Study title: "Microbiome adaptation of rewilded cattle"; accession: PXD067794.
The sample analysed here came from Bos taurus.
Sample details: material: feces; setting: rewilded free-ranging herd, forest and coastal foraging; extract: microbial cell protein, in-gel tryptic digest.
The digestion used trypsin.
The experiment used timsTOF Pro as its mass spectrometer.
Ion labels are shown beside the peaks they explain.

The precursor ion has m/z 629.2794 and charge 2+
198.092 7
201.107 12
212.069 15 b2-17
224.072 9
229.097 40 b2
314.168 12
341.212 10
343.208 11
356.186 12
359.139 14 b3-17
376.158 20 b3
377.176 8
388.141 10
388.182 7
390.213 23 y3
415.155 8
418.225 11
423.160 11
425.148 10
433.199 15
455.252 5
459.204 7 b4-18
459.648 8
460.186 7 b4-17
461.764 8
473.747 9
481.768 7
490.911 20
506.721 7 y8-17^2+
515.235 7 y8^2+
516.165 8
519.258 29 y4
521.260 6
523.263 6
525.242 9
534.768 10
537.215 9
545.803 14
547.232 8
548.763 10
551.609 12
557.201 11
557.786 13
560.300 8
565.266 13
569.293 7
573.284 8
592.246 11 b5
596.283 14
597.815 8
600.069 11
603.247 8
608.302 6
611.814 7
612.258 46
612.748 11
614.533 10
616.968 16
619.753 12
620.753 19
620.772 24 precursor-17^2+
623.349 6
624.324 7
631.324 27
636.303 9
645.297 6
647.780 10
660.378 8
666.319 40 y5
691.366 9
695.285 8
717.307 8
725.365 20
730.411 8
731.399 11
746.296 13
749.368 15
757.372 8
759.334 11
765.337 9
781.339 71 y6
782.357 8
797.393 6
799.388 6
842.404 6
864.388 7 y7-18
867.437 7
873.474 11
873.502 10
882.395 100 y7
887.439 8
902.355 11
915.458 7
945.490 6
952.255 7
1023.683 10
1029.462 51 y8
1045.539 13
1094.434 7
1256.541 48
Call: NNFTDFENTR
Confidence: 0.99
PTMs: none
Molecular formula: C53H76N16O20
Calculated monoisotopic mass: 1256.5422 Da
Mass error: +1.6 ppm
Intensity explained: 35%
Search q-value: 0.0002
Protein: Adenosine 5'-monophosphoramidase HINT3 (HINT3, Q2YDJ4)
Taxon: Bos taurus